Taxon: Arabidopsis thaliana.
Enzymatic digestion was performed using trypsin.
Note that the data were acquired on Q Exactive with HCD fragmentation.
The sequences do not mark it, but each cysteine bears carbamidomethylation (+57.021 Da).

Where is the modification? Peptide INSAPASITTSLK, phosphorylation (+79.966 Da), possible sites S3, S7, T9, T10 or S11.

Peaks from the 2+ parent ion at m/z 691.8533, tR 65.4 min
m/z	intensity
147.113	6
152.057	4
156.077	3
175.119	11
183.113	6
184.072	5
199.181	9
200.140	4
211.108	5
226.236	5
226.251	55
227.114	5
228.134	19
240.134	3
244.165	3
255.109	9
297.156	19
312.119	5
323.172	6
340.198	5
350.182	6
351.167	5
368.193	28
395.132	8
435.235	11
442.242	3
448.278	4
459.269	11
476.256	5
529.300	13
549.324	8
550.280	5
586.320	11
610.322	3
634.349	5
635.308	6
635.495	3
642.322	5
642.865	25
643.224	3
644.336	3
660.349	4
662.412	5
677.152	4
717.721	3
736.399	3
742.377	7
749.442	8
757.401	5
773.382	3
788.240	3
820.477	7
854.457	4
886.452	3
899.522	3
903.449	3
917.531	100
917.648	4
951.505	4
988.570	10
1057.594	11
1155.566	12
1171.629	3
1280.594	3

The ion evidence from y9++ at 459.269, y9 at 917.531 and y10 at 988.570 matches a modified S3 and not a modification on S7. A modification at S3 accounts for y9++ at 459.269, y9 at 917.531 and y10 at 988.570, whereas one at T9 does not. Take y9++ at 459.269, y9 at 917.531 and y10 at 988.570: this evidence fits S3 and not T10. With the modification at S3, the peptide reads INS[Phospho]APASITTSLK.

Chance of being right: 0.99
Interpreted peaks: 147.113 (y1) | 448.278 (y4) | 549.324 (y5) | 662.412 (y6) | 749.442 (y7) | 820.477 (y8) | 917.531 (y9) | 459.269 (y9++) | 988.570 (y10) | 1155.566 (y11) | 635.308 (y12++) | 228.134 (b2) | 395.132 (b3) | 899.522 (y9-H2O) | 1057.594 (y11-H3PO4) | 529.300 (y11-H3PO4++) | 1171.629 (y12-H3PO4) | 586.320 (y12-H3PO4++) | 211.108 (b2-NH3) | 297.156 (b3-H3PO4) | 368.193 (b4-H3PO4) | 736.399 (b8-H3PO4) | 200.140 (a2) | 642.865 (precursor-H3PO4++) | 240.134 (internal APA)